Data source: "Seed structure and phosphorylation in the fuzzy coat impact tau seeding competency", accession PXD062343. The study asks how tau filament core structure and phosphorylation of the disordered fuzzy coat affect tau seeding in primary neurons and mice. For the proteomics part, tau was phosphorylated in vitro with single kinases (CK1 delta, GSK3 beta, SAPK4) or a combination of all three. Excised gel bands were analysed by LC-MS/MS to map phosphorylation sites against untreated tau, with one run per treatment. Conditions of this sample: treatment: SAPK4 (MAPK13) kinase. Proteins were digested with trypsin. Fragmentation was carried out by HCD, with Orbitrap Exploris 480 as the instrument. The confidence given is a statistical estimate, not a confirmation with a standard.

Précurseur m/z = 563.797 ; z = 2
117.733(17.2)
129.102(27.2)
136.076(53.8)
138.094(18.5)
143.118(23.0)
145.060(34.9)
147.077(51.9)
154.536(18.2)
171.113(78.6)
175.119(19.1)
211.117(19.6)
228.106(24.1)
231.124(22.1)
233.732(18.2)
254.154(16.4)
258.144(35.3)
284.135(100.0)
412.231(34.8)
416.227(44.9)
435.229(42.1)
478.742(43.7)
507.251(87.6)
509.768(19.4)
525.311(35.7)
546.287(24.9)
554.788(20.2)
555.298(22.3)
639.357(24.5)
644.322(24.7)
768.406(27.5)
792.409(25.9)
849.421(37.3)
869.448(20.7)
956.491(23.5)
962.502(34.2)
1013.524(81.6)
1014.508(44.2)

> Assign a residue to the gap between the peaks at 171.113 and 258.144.
The match is serine (S): gap 87.031, residue mass 87.032.

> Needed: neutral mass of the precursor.
It is 1125.579 Da, since (m/z − 1.00728) × 2 gives that value.

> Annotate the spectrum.
143.118	a(2)
145.060	internal GS
147.077	y(1)
171.113	b(2)
258.144	b(3)
284.135	y(2)
412.231	y(3)
435.229	y(7)^2
478.742	y(8)^2
507.251	y(9)^2
525.311	y(4)
554.788	precursor-H2O^2
639.357	y(5)
768.406	y(6)
869.448	y(7)
956.491	y(8)
962.502	b(9)-H2O

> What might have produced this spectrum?
1. IGSTENLKHQ - 0.99

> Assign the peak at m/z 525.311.
Peak m/z 525.311 -> y(4): the last 4 residues (LKHQ), charge 1+.

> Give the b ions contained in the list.
b2 and b3.

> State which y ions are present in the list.
y1, y2, y3, y4, y5, y6, y7, y8 and y9.

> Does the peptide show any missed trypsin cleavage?
Count: 1. Location: after K8.